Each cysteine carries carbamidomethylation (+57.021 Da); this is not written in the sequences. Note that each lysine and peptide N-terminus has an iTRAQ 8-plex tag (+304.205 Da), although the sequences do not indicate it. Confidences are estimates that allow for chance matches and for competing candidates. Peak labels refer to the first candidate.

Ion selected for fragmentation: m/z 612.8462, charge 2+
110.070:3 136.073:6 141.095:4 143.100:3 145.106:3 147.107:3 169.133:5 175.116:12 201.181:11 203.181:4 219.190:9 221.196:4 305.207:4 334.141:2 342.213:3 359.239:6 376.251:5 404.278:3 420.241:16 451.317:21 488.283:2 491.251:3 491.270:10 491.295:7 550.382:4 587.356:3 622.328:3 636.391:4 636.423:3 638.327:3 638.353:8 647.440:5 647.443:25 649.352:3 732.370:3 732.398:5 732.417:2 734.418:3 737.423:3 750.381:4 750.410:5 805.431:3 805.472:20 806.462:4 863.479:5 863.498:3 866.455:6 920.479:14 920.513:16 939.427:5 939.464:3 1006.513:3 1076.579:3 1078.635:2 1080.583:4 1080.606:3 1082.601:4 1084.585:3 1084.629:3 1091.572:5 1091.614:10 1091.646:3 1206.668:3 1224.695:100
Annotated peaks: 175.116 -> y1, 359.239 -> y3, 488.283 -> y4, 587.356 -> y5, 734.418 -> y6, 805.472 -> y7, 420.241 -> b1, 491.270 -> b2, 638.353 -> b3, 737.423 -> b4, 866.455 -> b5, 342.213 -> y3-NH3, 1224.695 -> precursor
First choice: DAFVEALR
How sure: 99%
Calculated mass: 1223.6817 Da; Precursor error: -3.1 ppm; Intensity explained: 42%; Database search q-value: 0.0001; Order not fixed by the main ion series: A6-L7

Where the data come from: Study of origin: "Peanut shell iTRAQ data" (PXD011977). The analysed material came from Arachis hypogaea. The proteins had been digested by trypsin. Instrument = TripleTOF 5600.